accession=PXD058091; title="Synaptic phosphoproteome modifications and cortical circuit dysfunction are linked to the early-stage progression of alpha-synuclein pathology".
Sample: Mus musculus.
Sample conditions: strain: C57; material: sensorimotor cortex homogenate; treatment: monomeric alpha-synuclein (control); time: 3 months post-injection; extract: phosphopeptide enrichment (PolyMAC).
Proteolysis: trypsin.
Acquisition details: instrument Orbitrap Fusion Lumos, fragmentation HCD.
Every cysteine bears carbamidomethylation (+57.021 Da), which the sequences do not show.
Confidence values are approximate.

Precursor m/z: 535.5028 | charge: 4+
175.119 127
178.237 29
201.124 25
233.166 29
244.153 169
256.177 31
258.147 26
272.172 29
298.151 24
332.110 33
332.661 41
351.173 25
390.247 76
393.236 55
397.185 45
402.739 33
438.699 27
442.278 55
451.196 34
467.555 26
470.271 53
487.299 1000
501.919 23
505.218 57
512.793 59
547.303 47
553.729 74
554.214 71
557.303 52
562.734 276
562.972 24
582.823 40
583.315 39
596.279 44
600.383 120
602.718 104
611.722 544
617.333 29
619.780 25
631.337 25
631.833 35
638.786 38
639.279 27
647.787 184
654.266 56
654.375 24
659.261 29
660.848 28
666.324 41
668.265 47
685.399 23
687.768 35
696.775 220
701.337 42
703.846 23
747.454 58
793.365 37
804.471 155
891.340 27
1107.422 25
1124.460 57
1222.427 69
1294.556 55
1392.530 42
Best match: RVHSDS[Phospho]ETDDIGFIPSKR
Assignment confidence: 80%
Close rivals: RVHS[Phospho]DSETDDIGFIPSKR (20%)
Localization is not certain.
Species: Mus musculus
Labelled peaks for the leading candidate: 175.12 y_1, 244.15 y_4^2, 256.18 b_2, 298.15 b_5^2, 332.11 internal-TDD, 332.66 b_6-H3PO4^2, 390.25 y_3, 393.24 b_3, 397.19 b_7-H3PO4^2, 402.74 y_7^2, 470.27 y_4-NH3, 487.30 y_4, 505.22 b_9-H3PO4^2, 554.21 b_9^2, 562.73 b_10-H3PO4^2, 600.38 y_5, 602.72 b_10-H2O^2, 611.72 b_10^2, 647.79 b_12-H3PO4^2, 659.26 b_11-H2O^2, 668.27 b_11^2, 687.77 b_12-H2O^2, 696.78 b_12^2, 747.45 y_6, 793.37 b_7-H3PO4, 804.47 y_7, 891.34 b_7, 1107.42 b_9, 1124.46 b_10-H3PO4, 1222.43 b_10, 1294.56 b_12-H3PO4, 1392.53 b_12